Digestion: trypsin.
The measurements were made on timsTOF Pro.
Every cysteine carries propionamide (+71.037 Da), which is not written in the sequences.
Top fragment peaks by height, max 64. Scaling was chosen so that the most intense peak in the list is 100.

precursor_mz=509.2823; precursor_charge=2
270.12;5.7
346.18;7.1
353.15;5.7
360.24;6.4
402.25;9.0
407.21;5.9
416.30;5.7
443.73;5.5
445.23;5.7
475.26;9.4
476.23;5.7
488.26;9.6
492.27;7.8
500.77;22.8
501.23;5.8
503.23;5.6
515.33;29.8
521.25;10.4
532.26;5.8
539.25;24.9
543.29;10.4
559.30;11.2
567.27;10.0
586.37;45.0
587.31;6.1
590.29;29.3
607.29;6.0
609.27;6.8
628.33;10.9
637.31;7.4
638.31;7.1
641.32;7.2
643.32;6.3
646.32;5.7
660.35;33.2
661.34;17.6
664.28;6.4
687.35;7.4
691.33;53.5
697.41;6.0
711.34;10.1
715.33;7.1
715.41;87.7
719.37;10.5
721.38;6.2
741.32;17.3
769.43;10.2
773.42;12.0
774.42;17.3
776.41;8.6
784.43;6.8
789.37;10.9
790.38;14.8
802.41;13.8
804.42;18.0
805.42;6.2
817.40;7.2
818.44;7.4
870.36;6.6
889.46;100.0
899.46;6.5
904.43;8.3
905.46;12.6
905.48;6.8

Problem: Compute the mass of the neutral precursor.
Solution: First m/z − 1.00728, then × 2: 1016.550 Da.

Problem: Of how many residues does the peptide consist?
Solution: Residues: 9.

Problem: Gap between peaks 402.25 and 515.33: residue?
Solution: The peaks are 113.08 apart, matching leucine or isoleucine (L/I) with residue mass 113.08.

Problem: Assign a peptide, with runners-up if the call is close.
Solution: KCEALAVGR, secure, 99%

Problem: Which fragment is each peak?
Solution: 402.25 y4 | 515.33 y5 | 586.37 y6 | 715.41 y7 | 889.46 y8 | 445.23 y8^2 | 503.23 b4 | 687.35 b6 | 697.41 y7-H2O | 500.77 prec-NH3^2

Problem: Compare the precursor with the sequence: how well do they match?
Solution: Compared with the calculated m/z (509.2791), the error amounts to +6.2 ppm.

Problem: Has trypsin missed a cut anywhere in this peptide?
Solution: 1 skipped, after K1.